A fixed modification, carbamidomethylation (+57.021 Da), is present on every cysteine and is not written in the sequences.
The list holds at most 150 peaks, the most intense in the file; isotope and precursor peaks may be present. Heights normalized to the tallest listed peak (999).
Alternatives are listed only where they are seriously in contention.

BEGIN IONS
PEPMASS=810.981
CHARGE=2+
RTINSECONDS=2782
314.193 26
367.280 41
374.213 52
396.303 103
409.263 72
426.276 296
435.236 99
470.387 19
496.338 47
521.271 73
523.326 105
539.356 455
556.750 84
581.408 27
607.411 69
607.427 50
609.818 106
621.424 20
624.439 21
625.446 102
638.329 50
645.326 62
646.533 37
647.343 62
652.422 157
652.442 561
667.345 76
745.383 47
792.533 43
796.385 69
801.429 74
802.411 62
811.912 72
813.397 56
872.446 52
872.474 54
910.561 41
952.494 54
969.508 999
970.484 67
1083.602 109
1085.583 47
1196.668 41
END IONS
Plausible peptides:
1) LLAGALLPAGVAEAAQR: good
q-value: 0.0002 | From protein: AtzE family amidohydrolase (CCNA_02696, A0A0H3CAH9) | Residues whose order the peaks leave open: L1-A5, G10-V11, A12-A14, A15-R17
Explained peaks:
ion	m/z
y_10	969.508
b_7	652.442
b_6	539.356
b_5	426.276
y_8	801.429
y_6	645.326
y_10-NH3	952.494
y_3	374.213
y_9	872.446
a_7	624.439

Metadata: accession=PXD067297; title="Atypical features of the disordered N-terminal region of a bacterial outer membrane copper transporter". Taxonomy: Caulobacter vibrioides NA1000. Sample details: strain: NA1000; medium: PYE. Proteolysis: trypsin. Instrument: timsTOF Pro.